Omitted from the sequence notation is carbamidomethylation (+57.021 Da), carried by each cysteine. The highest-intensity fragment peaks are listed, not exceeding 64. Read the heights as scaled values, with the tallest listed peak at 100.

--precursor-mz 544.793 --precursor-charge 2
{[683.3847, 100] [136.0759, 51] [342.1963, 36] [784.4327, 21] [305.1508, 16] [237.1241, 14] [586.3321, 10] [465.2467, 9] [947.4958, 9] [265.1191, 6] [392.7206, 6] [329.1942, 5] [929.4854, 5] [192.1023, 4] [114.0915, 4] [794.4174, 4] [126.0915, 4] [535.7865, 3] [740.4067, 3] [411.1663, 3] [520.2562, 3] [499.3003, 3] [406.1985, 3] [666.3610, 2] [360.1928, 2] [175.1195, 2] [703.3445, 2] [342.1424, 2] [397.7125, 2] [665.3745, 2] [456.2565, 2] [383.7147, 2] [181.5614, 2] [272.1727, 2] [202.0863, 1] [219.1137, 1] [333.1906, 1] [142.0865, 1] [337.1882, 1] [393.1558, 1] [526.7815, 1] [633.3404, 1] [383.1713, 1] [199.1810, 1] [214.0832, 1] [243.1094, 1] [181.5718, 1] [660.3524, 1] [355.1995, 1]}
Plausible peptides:
1. (+42.01)-VYTPSK(+42.01)GPR [high]
Molecular formula: C49H77N13O15
Monoisotopic mass: 1087.5662 Da
Bonds covered: 8 of 8
Species: Saccharomyces cerevisiae
Order not fixed by the main ion series: none
Fragment annotation:
a1 114.0915
K(ac)-17 immonium 126.0915
Y immonium 136.0759
b1 142.0865
y1 175.1195
internal YT-28 237.1241
internal YT 265.1191
y2 272.1727
b2 305.1508
y3 329.1942
y6-18^2 333.1906
internal PSK(+42.01)-18 337.1882
y6^2 342.1963
internal PSK(+42.01) 355.1995
y7-18^2 383.7147
y7^2 392.7206
b3 406.1985
y8-18^2 465.2467
y4 499.3003
prec-18^2 535.7865
y5 586.3321
y6-18 665.3745
y6-17 666.3610
y6 683.3847
y7 784.4327
y8-18 929.4854
y8 947.4958

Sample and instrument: The sample was sourced from Saccharomyces cerevisiae. Sample details: material: cells; medium: medium lacking leucine and uracil. The digest was prepared with trypsin. How were the spectra acquired? On Orbitrap Eclipse, using HCD.